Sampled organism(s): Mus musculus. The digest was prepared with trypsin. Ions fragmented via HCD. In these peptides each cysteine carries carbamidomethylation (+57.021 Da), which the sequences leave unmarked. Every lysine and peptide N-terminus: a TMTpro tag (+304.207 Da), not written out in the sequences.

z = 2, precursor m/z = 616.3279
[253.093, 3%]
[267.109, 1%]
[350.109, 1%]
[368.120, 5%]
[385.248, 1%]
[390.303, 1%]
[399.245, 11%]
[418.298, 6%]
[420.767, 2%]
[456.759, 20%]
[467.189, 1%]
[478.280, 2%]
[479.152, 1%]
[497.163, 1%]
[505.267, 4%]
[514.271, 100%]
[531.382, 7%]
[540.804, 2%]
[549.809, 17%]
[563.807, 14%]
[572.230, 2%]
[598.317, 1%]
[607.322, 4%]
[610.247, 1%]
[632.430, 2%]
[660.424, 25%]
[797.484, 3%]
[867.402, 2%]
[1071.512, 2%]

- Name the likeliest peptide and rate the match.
  ILEHDDVS (firm)

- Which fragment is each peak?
  514.271  b6²⁺
660.424  b3
456.759  b5²⁺
563.807  b7²⁺
399.245  b4²⁺
531.382  b2
418.298  b1
368.120  internal HDD
505.267  b6-H2O²⁺
607.322  p-H2O²⁺
253.093  internal HD
797.484  b4
572.230  y5
632.430  a3
390.303  a1
467.189  internal HDDV
497.163  internal EHDD
267.109  internal EH

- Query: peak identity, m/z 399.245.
  m/z 399.245 is labelled b4²⁺, which refers to the first 4 residues (ILEH), charge 2+.

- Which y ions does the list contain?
  y5.